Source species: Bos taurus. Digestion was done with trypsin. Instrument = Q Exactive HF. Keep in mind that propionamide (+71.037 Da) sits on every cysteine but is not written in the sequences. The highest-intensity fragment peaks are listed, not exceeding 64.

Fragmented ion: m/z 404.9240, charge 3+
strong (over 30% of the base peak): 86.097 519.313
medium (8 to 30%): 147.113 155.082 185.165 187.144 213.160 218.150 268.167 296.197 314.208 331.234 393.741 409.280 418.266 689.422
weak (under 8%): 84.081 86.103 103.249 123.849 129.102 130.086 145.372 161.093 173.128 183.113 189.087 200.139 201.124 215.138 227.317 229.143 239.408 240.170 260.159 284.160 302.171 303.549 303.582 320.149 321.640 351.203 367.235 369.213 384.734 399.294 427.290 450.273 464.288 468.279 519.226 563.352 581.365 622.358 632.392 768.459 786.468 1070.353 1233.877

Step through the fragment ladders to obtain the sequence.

The precursor m/z of 404.9240 at charge 3+ translates to a neutral mass of 1211.750 Da.

The y series is read from the C-terminus and starts from water plus a proton (19.018):
y1 147.113: +128.095 = K
y2 218.150: +71.037 = A
y3 331.234: +113.084 = L/I
y4 418.266: +87.032 = S
y5 519.313: +101.047 = T
y6 632.392: +113.079 = L/I
y7 689.422: +57.030 = G
y8 786.468: +97.046 = P
Step from the last y ion to MH+: 426.29 = residues left unassigned

b-ion ladder, read starting at the N-terminus, from a single proton (1.007):
b2 213.160: +212.153 = a gap that may be L/I + V (this step gives no order)
b3 314.208: +101.048 = T
b4 427.290: +113.082 = L/I
b6 581.365: +154.075 = a gap that may be G + P (this step gives no order)

Together the steps give [gap 212.153]TLPGLTSLAK, with each open stretch written as its mass. Read L as L or I.

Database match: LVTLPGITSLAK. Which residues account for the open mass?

212.153: LV, 212.152 by calculation
The whole peptide comes to 1211.749 Da, against 1211.750 measured.

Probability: 99%
Fragment annotation:
mz,ion
84.081,imm. K-NH3
86.097,imm. L/I
129.102,y1-H2O
130.086,y1-NH3
147.113,y1
155.082,internal PG
161.093,internal TS-CO
185.165,a2
187.144,internal TL-CO
189.087,internal TS
200.139,y2-H2O
201.124,y2-NH3
213.160,b2
215.138,internal TL
218.150,y2
260.159,y5^2+
268.167,internal LPG
284.160,internal ITS-H2O
296.197,b3-H2O
302.171,internal ITS
314.208,b3
331.234,y3
369.213,internal TLPG
384.734,y8-H2O^2+
393.741,y8^2+
399.294,a4
409.280,b4-H2O
418.266,y4
427.290,b4
519.313,y5
563.352,b6-H2O
581.365,b6
632.392,y6
689.422,y7
768.459,y8-H2O
786.468,y8